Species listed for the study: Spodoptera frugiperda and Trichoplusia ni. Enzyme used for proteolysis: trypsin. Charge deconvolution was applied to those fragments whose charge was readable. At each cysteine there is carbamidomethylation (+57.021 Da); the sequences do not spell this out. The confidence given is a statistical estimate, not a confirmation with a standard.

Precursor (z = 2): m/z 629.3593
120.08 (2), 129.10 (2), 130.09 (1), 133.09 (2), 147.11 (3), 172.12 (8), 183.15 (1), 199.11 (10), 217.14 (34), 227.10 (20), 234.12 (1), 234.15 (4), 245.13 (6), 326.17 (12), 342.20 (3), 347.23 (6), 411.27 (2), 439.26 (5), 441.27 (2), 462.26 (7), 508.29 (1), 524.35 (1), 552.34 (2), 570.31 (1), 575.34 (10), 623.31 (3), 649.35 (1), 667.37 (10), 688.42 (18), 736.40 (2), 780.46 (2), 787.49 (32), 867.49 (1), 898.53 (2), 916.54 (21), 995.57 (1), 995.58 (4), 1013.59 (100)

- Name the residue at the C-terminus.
  It is lysine (K).

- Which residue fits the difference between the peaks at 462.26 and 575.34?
  The distance between the peaks is 113.08, which fits the residue mass of leucine or isoleucine (L/I), 113.08.

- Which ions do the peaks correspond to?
  * 147.11 = y1
* 234.15 = y2
* 347.23 = y3
* 462.26 = y4
* 575.34 = y5
* 688.42 = y6
* 787.49 = y7
* 916.54 = y8
* 1013.59 = y9
* 245.13 = b2
* 129.10 = y1-H2O
* 130.09 = y1-NH3
* 898.53 = y8-H2O
* 995.57 = y9-H2O
* 217.14 = a2
* 199.11 = int(PE-CO)
* 227.10 = int(PE)
* 326.17 = int(PEV)
* 342.20 = int(EVL)
* 439.26 = int(LPEV)
* 441.27 = int(VLLD)
* 552.34 = int(PEVLL)
* 667.37 = int(PEVLLD)

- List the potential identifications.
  {"MLPEVLLDLSK": "99%"}

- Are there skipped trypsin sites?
  The peptide contains none.

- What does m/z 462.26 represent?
  That's y4 at m/z 462.26, in other words the last 4 residues (DLSK), charge 1+.

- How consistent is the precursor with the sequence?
  Error in ppm: -0.8 (calculated m/z 629.3598).

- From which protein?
  SFRICE_014102 (SFRICE_014102, A0A2H1VXQ9, Spodoptera frugiperda), residues 870 to 880 (shared; other genes: 3).